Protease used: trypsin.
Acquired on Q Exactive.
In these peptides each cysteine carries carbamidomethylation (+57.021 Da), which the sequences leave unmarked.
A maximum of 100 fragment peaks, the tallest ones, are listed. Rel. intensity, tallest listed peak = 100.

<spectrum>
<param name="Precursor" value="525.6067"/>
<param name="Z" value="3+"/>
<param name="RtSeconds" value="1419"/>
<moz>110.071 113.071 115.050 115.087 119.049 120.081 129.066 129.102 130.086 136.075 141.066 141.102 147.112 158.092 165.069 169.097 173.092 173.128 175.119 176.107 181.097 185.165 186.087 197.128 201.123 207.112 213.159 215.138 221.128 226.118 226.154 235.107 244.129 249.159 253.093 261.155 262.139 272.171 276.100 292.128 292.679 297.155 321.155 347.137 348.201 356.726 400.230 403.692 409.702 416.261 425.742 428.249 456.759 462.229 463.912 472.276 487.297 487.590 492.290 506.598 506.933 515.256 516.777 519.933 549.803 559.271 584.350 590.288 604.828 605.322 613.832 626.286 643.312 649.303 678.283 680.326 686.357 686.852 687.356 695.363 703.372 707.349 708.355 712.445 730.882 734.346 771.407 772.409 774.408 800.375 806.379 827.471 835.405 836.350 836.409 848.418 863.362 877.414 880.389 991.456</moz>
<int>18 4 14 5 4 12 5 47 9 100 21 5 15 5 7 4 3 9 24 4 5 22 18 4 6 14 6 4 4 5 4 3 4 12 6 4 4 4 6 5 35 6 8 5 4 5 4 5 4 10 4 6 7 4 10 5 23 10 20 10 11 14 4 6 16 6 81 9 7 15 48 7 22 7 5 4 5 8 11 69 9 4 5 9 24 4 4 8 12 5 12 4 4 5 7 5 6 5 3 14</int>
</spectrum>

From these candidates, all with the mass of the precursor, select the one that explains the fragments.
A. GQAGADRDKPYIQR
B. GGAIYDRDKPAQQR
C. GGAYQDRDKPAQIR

C, i.e. GGAYQDRDKPAQIR.

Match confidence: 99%
Fragment matches: b2 115.05; int GA 129.07; immonium Y 136.08; int PA-28 141.10; a3 158.09; int PA 169.10; y1 175.12; b3 186.09; int AY-28 207.11; int KP 226.15; int AY 235.11; int DK 244.13; int YQ 292.13; y5^2 292.68; int PAQ 297.16; y6^2 356.73; int RDK 400.23; y3 416.26; y11^3 463.91; y4 487.30; y12^3 487.59; y8^2 492.29; y13^3 506.60; y13^3 13C 506.93; int DRDK 515.26; parent-17^3 519.93; y9^2 549.80; y5 584.35; y10-18^2 604.83; y10-17^2 605.32; y10^2 613.83; y11-18^2 686.36; y11-17^2 686.85; y11-17^2 13C 687.36; y11^2 695.36; y6 712.45; y12^2 730.88; y7 827.47; b8 863.36; b9 991.46